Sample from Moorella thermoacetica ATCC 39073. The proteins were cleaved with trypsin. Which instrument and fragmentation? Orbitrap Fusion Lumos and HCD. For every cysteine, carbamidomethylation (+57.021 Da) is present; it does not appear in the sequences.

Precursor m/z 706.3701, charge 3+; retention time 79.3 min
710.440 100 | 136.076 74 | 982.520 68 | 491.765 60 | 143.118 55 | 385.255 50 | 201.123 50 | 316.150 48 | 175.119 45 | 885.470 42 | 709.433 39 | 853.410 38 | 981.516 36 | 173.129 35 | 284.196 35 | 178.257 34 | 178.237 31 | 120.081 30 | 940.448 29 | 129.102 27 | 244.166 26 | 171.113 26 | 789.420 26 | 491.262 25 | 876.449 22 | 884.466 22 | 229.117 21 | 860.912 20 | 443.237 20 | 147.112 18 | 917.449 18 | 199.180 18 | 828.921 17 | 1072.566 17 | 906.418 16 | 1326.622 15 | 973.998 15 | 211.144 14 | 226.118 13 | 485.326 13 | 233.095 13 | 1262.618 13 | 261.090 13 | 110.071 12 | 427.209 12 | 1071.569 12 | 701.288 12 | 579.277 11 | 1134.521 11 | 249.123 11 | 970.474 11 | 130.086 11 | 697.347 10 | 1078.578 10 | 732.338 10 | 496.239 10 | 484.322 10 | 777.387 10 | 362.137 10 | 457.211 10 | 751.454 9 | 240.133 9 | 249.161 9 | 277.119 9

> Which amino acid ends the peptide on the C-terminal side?
Lysine, written K.

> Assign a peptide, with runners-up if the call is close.
1. GILIGISHGETVSPLM[+15.9949]DSFK (99%)

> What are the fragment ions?
  110.07 H immonium
  120.08 F immonium
  129.10 y1-H2O
  130.09 y1-NH3
  143.12 a2
  147.11 y1
  171.11 b2
  284.20 b3
  427.21 y7++
  496.24 y4
  579.28 y5-CH4SO
  732.34 y13++
  853.41 y7
  860.91 y16++
  876.45 y8-CH4SO
  917.45 y17++
  940.45 y8
  974.00 y18++
  1078.58 b11
  1262.62 y12-CH4SO
  1326.62 y12